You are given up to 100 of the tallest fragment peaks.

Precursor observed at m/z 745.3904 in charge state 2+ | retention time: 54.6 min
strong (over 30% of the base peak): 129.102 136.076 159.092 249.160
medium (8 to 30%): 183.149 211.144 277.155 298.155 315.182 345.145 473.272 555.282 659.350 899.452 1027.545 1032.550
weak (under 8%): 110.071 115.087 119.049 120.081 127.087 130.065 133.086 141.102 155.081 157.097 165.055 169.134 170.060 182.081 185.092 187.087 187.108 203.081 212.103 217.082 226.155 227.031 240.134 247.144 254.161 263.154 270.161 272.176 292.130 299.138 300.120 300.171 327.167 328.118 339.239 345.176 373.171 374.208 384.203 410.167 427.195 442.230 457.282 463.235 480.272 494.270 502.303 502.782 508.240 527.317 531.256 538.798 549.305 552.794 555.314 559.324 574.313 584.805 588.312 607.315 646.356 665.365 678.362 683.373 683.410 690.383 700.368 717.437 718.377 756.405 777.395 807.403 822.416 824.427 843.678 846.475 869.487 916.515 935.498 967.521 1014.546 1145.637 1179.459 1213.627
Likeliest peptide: YLWKSEKPLYY
Confidence: confident
Alternative assignments: nothing close
Elemental formula: C75H104N14O18 | Precursor error: +0.6 ppm | Bonds covered: 9 of 10 | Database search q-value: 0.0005 | Organism: Homo sapiens
Annotation:
* 182.081 = y1
* 345.145 = y2
* 555.282 = y4
* 683.373 = y5
* 899.452 = y7
* 1027.545 = y8
* 1213.627 = y9
* 607.315 = y9++
* 277.155 = b2
* 463.235 = b3
* 678.362 = b5
* 807.403 = b6
* 935.498 = b7
* 1032.550 = b8
* 1145.637 = b9
* 1014.546 = b8-H2O
* 249.160 = a2
* 183.149 = internal PL-CO
* 211.144 = internal PL
* 217.082 = internal SE
* 226.155 = internal KP
* 272.176 = internal LW-CO
* 300.171 = internal LW
* 315.182 = internal WK
* 327.167 = internal KSE-H2O
* 339.239 = internal KPL
* 345.176 = internal KSE
* 374.208 = internal PLY
* 442.230 = internal SEKP
* 473.272 = internal KSEK
* 502.303 = internal KPLY
* 531.256 = internal WKSE
* 136.076 = immonium Y
* 159.092 = immonium W

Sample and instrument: Origin (species): Homo sapiens. Recorded for this sample: material: lung tumor tissue; clinical group: non-small cell lung carcinoma; extract: MHC class I immunoprecipitation (W6/32), eluted peptides. A protease was not used on the sample before the peptides were measured. Which instrument? orbitrap.